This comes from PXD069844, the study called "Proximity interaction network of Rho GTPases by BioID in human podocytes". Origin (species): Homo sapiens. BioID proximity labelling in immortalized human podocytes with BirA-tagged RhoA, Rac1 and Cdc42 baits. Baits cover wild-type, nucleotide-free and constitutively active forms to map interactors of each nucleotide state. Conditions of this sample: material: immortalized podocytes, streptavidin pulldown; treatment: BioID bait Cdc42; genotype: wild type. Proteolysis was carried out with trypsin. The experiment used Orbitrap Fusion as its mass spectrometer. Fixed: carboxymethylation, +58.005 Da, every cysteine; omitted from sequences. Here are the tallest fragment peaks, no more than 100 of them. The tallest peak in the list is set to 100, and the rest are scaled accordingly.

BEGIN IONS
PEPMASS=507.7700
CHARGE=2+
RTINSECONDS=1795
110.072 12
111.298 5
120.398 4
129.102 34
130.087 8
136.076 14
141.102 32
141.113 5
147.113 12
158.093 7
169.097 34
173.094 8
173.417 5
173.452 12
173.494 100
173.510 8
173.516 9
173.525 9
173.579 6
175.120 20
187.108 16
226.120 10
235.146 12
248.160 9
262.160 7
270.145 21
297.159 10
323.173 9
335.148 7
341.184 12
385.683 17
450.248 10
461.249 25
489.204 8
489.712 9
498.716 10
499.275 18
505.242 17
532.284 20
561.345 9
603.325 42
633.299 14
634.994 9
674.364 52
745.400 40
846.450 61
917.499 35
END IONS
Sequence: PATAAAAAAGSR
How sure: firm
Other candidates: none close
Modified residues: none
Formula: C41H71N15O15
Theoretical neutral mass: 1013.5254 Da
Error: +0.0 ppm
Share of listed intensity explained: 45%
Cleavages seen: 7 of 11
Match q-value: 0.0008
Observed mass: 1013.525 Da
Residues whose order the peaks leave open: P1-A2, A8-S11
Peaks accounted for: 141.102 [a2]; 158.093 [y1-NH3]; 169.097 [b2]; 173.094 [int AT]; 175.120 [y1]; 270.145 [b3]; 323.173 [b4-H2O]; 341.184 [b4]; 461.249 [y5]; 532.284 [y6]; 603.325 [y7]; 674.364 [y8]; 745.400 [y9]; 846.450 [y10]